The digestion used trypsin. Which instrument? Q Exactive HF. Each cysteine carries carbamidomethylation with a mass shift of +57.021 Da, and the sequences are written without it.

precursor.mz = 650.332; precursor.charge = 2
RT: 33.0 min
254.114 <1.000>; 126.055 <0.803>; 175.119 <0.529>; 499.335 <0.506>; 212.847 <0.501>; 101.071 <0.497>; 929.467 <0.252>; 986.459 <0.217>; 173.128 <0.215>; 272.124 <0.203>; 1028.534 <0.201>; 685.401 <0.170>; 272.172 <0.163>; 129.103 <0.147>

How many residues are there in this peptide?
11 amino acid residues.

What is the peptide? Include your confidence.
[Acetyl]-TQVDEADVKPR (prob. 0.99)

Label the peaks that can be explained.
- 175.12: y1
- 272.17: y2
- 499.34: y4
- 685.40: y6
- 929.47: y8
- 1028.53: y9
- 272.12: b2
- 254.11: b2-H2O
- 101.07: immonium Q

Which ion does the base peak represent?
At m/z 254.114 the ion is b2-H2O, which denotes the first 2 residues (TQ), charge 1+ after loss of water.